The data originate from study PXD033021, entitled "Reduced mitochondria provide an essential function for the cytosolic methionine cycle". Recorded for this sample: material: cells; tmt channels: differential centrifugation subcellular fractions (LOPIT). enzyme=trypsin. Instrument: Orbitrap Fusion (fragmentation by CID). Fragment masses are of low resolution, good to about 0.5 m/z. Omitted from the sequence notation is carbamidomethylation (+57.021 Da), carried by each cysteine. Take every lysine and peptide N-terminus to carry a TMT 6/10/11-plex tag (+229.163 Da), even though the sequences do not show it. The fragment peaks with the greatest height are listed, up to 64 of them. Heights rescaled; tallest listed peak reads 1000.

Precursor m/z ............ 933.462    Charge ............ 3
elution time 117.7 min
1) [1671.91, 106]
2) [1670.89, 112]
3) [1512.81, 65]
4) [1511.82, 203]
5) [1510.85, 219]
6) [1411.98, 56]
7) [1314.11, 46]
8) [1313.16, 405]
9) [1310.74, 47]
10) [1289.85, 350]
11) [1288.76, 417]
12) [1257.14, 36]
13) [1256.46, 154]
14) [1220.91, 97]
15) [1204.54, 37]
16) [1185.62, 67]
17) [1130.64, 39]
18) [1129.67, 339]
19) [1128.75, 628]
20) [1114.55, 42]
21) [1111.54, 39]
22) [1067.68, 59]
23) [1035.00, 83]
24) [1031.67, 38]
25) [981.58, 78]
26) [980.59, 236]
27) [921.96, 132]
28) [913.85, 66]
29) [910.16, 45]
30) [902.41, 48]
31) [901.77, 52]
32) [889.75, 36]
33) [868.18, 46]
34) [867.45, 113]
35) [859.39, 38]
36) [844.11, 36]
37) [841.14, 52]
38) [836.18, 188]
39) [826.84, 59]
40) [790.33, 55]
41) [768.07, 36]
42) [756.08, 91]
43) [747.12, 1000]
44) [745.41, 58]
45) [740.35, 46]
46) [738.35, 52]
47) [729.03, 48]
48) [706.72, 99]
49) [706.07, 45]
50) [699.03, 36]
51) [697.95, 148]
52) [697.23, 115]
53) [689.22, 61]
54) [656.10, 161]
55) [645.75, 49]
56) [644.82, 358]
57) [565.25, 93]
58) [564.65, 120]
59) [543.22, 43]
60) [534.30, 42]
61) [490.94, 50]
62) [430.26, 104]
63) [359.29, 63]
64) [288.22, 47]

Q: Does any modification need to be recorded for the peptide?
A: None.

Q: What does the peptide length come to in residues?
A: Residue count: 24.

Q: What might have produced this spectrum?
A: GYTGCVLSNETVCPSTDNALAAIR - confident, 99%

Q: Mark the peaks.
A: 288.22 y2; 359.29 y3; 430.26 y4; 565.25 y11(2+); 644.82 y12(2+); 656.10 b10(2+); 706.72 b11(2+); 747.12 b12-H2O(2+); 756.08 b12(2+); 836.18 b13(2+); 867.45 b6; 910.16 y17(2+); 980.59 b7; 981.58 b7 isotope; 1031.67 y10; 1067.68 b8; 1128.75 y11 or b19(2+); 1220.91 b21(2+); 1256.46 b22(2+) or y23(2+); 1288.76 y12; 1289.85 y12 isotope; 1310.74 b10; 1510.85 b12; 1511.82 b12 isotope; 1670.89 b13; 1671.91 b13 isotope

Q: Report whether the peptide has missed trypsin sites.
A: It has none.